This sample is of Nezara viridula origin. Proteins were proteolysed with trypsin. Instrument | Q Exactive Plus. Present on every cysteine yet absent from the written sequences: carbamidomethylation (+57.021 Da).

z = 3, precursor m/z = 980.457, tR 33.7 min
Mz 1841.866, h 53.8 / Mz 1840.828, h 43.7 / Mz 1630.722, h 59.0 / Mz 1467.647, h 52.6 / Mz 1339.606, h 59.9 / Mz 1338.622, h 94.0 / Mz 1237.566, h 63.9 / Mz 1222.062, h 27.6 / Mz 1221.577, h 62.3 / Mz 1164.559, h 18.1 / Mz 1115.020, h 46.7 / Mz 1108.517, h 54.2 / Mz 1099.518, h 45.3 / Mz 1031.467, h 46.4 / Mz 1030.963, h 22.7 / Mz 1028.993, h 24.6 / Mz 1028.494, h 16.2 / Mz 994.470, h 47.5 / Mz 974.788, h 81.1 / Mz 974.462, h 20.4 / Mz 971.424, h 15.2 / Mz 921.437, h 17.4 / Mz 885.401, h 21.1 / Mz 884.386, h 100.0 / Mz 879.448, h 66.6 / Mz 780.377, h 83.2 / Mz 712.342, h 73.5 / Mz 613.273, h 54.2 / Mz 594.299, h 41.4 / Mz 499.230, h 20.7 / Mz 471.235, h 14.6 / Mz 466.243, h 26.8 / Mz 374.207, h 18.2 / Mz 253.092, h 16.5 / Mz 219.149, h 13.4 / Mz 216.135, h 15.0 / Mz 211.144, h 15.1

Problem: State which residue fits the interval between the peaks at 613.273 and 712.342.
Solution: Observed difference: 99.069. Matching residue: valine (V). Residue mass: 99.068.

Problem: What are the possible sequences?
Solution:
1) FVDHNVGDSKPIYETENDVWQYQR, probability 99%

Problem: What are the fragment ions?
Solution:
211.144 → internal PI
216.135 → internal SK
219.149 → a2
253.092 → internal DH
374.207 → internal PIY
466.243 → y3
471.235 → a4
499.230 → b4
594.299 → y4
613.273 → b5
712.342 → b6
780.377 → y5
879.448 → y6
884.386 → b8
971.424 → b9
974.462 → precursor-18^3+
974.788 → precursor-17^3+
994.470 → y7
1028.494 → y16^2+
1028.993 → y16^2+ isotope
1030.963 → b18^2+
1031.467 → b18^2+ isotope
1099.518 → b10
1108.517 → y8
1237.566 → y9
1338.622 → y10
1467.647 → y11
1630.722 → y12

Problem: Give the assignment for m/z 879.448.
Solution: m/z 879.448, ion y6, the last 6 residues (VWQYQR), charge 1+.

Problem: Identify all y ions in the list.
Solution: y3, y4, y5, y6, y7, y8, y9, y10, y11, y12 and y16.

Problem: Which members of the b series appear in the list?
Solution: b4, b5, b6, b8, b9, b10 and b18.

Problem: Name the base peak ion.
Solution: m/z 884.386 is labelled b8, which refers to the first 8 residues (FVDHNVGD), charge 1+.